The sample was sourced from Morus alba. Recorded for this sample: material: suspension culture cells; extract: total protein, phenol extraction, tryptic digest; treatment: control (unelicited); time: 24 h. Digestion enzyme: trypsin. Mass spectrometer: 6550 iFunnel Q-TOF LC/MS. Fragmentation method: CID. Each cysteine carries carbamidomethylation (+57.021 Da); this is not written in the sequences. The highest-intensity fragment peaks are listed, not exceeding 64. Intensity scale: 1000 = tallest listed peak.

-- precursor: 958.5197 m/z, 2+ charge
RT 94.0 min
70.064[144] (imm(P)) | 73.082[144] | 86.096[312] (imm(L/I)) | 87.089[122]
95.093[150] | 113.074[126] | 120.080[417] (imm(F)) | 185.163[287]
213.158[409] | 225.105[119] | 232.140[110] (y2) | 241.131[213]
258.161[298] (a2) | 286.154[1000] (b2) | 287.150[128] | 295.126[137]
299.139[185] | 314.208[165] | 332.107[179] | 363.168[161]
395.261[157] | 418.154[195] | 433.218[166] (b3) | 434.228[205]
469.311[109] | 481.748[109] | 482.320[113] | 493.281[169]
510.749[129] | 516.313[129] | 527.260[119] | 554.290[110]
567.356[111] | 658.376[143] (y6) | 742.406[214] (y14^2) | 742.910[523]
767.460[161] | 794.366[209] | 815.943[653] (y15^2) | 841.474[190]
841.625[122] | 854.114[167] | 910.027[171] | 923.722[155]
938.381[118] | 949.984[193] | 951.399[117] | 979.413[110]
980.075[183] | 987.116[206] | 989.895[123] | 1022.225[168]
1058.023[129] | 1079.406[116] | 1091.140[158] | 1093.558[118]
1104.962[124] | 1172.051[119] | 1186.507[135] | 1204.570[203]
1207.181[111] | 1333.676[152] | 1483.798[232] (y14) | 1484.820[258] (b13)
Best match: WVFPETNTGIIILAEGR
Estimated probability: 0.90
Theoretical neutral mass: 1915.0203 Da
Precursor mass error: +2.3 ppm
Share of listed intensity explained: 32%
Cleavages seen: 5 of 16
Measured neutral mass: 1915.025 Da
Order not fixed by the main ion series: W1-V2, P4-I11, A14-E15, G16-R17